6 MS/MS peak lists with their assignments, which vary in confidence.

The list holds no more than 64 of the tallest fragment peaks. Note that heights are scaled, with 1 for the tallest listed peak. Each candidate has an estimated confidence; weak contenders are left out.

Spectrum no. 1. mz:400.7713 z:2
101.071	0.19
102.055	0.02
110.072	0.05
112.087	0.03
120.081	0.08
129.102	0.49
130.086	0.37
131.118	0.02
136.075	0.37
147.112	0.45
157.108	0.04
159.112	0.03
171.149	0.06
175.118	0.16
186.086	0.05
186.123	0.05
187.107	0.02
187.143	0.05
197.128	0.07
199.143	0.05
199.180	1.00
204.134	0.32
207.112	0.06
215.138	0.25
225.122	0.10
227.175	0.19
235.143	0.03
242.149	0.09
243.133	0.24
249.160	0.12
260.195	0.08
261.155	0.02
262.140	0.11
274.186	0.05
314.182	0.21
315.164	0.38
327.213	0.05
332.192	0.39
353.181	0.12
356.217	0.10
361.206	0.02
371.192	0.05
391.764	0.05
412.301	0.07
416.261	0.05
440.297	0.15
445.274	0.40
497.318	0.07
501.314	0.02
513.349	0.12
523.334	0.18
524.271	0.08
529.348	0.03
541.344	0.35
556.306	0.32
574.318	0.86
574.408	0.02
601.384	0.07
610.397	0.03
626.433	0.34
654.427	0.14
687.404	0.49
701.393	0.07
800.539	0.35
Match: RVTALLK [low, 45%]; RGILTLK [very low, 5%]
Ion assignments under the best match:
- imm R-NH3, 112.087
- y1-H2O, 129.102
- y1-NH3, 130.086
- y1, 147.112
- y2, 260.195
- p-H2O++, 391.764
- a5, 513.349
- b5-H2O, 523.334
- b5, 541.344
- y6-H2O, 626.433
- b6, 654.427
- p, 800.539

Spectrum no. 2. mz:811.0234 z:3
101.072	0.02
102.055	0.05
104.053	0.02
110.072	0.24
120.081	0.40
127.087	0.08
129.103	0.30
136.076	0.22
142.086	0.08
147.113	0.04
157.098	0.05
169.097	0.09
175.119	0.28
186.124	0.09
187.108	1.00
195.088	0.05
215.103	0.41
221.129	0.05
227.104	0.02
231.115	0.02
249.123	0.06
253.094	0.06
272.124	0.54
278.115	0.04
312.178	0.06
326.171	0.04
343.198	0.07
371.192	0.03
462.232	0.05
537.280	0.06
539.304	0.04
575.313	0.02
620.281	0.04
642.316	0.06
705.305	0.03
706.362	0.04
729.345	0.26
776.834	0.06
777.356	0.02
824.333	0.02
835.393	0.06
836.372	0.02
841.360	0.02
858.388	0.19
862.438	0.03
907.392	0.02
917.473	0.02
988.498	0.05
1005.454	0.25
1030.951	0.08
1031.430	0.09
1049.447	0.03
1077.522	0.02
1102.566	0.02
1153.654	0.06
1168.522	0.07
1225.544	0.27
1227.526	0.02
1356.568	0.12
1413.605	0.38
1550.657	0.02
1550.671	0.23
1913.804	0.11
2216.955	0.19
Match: DVGVFTFDHGMGYFESCNIHR [high, 99%]
Matched intensity: 78%
Cleavages seen: 15 of 20
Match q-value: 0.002
Ion assignments:
- imm E, 102.055
- imm M, 104.053
- imm H, 110.072
- imm F, 120.081
- int VG-CO, 129.103
- imm Y, 136.076
- int VG, 157.098
- y1, 175.119
- a2, 187.108
- int HG, 195.088
- b2, 215.103
- int FT-CO, 221.129
- int FT-H2O, 231.115
- int FT, 249.123
- int DH, 253.094
- b3, 272.124
- y2, 312.178
- a4, 343.198
- b4, 371.192
- y4, 539.304
- y5, 642.316
- y6, 729.345
- y7-NH3, 841.360
- y7, 858.388
- y8, 1005.454
- y17++, 1030.951
- y9, 1168.522
- y10, 1225.544
- y12, 1413.605
- y13, 1550.657
- y16, 1913.804
- y19, 2216.955

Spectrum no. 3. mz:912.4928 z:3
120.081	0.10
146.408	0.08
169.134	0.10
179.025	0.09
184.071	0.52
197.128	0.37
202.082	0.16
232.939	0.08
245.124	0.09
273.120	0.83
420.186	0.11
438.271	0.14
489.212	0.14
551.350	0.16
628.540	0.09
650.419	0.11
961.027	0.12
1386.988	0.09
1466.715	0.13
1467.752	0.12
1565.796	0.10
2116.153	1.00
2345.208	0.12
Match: (carb)-TGAFSIPVIQIVYETLKDQQEGKK [low, 40%]
Ion assignments:
- imm F, 120.081
- int PV-CO, 169.134
- b2-H2O, 184.071
- int PV, 197.128
- b2, 202.082
- a3, 245.124
- b3, 273.120
- b4, 420.186
- int PVIQ, 438.271
- b5-H2O, 489.212
- int PVIQI, 551.350
- int PVIQIV, 650.419
- y12, 1466.715
- y13, 1565.796
- y18, 2116.153

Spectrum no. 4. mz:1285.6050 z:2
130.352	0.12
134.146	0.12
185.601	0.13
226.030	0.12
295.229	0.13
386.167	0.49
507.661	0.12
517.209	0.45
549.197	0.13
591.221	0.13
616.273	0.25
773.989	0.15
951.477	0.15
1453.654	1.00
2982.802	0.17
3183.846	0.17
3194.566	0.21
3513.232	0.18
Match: (carb)-VADGMVFGALLPC(cam)EEC(cam)SGQLVFK [low, 40%]
Ion assignments:
- b4, 386.167
- b5, 517.209
- b6, 616.273
- y12, 1453.654

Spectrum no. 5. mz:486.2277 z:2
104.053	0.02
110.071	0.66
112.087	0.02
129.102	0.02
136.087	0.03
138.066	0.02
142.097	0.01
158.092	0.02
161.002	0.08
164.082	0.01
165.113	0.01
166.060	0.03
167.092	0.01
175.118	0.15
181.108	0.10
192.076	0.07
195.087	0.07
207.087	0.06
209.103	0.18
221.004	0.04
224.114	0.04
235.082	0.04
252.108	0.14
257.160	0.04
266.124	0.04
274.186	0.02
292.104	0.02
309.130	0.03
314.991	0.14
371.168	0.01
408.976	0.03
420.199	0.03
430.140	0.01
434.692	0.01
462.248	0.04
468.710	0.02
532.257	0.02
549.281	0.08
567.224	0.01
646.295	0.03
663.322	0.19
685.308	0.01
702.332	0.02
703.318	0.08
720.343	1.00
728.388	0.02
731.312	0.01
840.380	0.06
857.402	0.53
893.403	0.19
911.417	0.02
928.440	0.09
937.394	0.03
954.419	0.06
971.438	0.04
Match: (carb)-AHGNSGMVR [fairly high, 85%]
Matched intensity: 70%
Cleavages seen: 8 of 8
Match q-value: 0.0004
Ion assignments:
- imm M, 104.053
- imm H, 110.071
- imm R-NH3, 112.087
- y1-NH3, 158.092
- int HG-CO, 167.092
- y1, 175.118
- int HG, 195.087
- a2, 224.114
- b2, 252.108
- y2-NH3, 257.160
- y2, 274.186
- b3, 309.130
- y8-H2O++, 420.199
- y4, 462.248
- y5-NH3, 532.257
- y5, 549.281
- b6, 567.224
- y6-NH3, 646.295
- y6, 663.322
- y7-H2O, 702.332
- y7-NH3, 703.318
- y7, 720.343
- y8-NH3, 840.380
- y8, 857.402
- p, 971.438

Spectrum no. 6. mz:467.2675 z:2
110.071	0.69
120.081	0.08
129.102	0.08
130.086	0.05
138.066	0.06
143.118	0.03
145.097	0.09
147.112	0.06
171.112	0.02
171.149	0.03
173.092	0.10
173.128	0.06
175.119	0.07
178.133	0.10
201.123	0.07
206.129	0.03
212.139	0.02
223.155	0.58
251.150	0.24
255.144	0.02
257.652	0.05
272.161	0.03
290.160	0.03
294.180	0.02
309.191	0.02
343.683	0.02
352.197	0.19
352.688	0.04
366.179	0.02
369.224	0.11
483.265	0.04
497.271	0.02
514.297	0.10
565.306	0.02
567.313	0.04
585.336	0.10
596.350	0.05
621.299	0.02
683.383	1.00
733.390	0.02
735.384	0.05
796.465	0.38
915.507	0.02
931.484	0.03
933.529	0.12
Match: HISLNPPR [high, 99%]
Matched intensity: 72%
Cleavages seen: 6 of 7
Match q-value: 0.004
Cleavage: one end was not made by the enzyme
Ion assignments:
- imm H, 110.071
- int IS-CO, 173.128
- y1, 175.119
- int IS, 201.123
- a2, 223.155
- b2, 251.150
- y2-NH3, 255.144
- y3-NH3, 352.197
- y3, 369.224
- y4, 483.265
- b5, 565.306
- y5, 596.350
- y6, 683.383
- y7, 796.465
- p, 933.529

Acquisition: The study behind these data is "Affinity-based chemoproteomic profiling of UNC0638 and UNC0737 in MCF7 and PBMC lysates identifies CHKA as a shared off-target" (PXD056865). The origin of the sample is Homo sapiens. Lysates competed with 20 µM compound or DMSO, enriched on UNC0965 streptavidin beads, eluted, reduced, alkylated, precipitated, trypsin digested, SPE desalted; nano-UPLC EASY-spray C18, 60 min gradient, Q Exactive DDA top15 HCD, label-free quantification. The proteins underwent trypsin digestion. For these measurements the instrument was Q Exactive. Fragment peaks have been charge-reduced to 1+ wherever their charge could be determined.